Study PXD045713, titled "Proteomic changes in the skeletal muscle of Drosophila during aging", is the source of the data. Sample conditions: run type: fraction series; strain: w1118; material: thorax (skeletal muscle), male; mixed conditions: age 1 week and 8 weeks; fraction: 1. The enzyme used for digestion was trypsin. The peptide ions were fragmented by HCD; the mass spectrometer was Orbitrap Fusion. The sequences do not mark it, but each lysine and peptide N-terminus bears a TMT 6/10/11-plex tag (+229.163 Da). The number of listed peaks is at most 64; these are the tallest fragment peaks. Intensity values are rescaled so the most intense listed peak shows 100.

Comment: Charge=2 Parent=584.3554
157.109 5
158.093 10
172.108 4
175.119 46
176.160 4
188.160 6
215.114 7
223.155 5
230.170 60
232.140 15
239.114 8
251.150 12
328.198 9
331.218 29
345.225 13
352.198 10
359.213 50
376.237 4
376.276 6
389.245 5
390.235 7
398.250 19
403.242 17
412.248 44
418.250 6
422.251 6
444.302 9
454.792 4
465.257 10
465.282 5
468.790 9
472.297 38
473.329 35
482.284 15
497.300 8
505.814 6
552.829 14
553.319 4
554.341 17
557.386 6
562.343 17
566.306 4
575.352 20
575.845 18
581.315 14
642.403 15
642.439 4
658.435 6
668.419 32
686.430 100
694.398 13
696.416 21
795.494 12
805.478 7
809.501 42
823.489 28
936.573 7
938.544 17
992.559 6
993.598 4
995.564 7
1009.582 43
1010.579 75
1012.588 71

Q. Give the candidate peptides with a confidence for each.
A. {"ELLTHLGR": 0.98}

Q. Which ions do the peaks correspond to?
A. 686.430 [b4], 230.170 [whole tag], 359.213 [b1], 175.119 [y1], 412.248 [b5²⁺], 809.501 [y7], 472.297 [b2], 668.419 [b4-H2O], 331.218 [a1], 823.489 [b5], 696.416 [y6], 575.352 [precursor-H2O²⁺], 575.845 [precursor-NH3²⁺], 403.242 [b5-H2O²⁺], 482.284 [y4], 232.140 [y2], 345.225 [y3], 251.150 [internal HL], 795.494 [a5], 352.198 [internal LTH], 158.093 [y1-NH3], 465.257 [y4-NH3], 328.198 [y3-NH3], 444.302 [a2], 468.790 [b6²⁺], 239.114 [internal TH], 497.300 [b7²⁺], 215.114 [y2-NH3], 805.478 [b5-H2O], 936.573 [b6], 658.435 [a4], 557.386 [a3], 223.155 [internal HL-CO], 157.109 [y1-H2O], 465.282 [internal LLTH], 993.598 [b7], 566.306 [y5-NH3]